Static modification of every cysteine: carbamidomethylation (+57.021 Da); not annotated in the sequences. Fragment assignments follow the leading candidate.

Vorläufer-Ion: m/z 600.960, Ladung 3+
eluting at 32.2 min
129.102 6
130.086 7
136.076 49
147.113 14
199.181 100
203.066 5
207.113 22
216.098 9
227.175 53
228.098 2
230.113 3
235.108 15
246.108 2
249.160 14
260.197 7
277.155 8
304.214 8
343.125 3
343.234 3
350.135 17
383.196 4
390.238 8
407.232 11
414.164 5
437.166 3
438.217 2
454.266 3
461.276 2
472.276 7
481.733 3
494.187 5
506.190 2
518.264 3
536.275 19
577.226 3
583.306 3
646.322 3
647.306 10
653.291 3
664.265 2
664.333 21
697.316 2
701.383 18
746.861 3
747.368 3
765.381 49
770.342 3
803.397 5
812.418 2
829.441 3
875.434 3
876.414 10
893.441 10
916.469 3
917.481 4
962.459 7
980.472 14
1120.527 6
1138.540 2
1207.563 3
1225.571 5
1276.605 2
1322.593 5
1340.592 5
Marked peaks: y1 +K (147.113), y2 +L (260.197), y3 +M(+15.99) (407.232), y4 +E (536.275), y5 +Q (664.333), y6 +T (765.381), y6^2+ (383.196), y7 +Q (893.441), y8 +S (980.472), y10 +GT (1138.540), y11 +S (1225.571), y12 +D (1340.592), b2 +IL (227.175), b3 +Y (390.238), b4 +A (461.276), y1-H2O (129.102), y1-NH3 (130.086), y3-CH4SO (343.234), y4-CH4SO (472.276), y4-H2O (518.264), y5-H2O (646.322), y5-NH3 (647.306), y6-CH4SO (701.383), y6-H2O (747.368), y7-CH4SO (829.441), y7-H2O (875.434), y7-NH3 (876.414), y7-H2O^2+ (438.217), y8-CH4SO (916.469), y8-H2O (962.459), y8-H2O^2+ (481.733), y11-H2O (1207.563), y12-CH4SO (1276.605), y12-H2O (1322.593), y13-H2O^2+ (697.316), b8-H2O (803.397), a2 (199.181), internal DS (203.066), internal YA-CO (207.113), internal SQ (216.098), internal SGT-H2O (228.098), internal QT (230.113), internal YA (235.108), internal SGT (246.108), internal LY-CO (249.160), internal LY (277.155), internal YAD (350.135), internal YADS (437.166), internal TQEM(+15.99) (506.190), immonium Y (136.076)
Leading candidate: ILYADSGTSQTQEM(+15.99)LK 0.99
PTMs: oxidation on M14
Elemental formula: C76H125N19O29S
Monoisotopic mass: 1799.8611 Da
Matched intensity: 92%
Bonds covered: 13 of 15
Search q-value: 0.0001
Species: Synechocystis sp.

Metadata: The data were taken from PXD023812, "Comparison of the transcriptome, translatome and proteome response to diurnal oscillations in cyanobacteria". Source organism: Synechocystis sp. PCC 6803 substr. GT-I. Experimental condition: strain: PCC 6803 substrain GT-I; material: cells; medium: BG-11; setting: turbidostat photobioreactor, artificial day-night light regime, 7% CO2. Proteins were cut into peptides with trypsin. The instrument in this experiment was Q Exactive HF; ions were fragmented by HCD.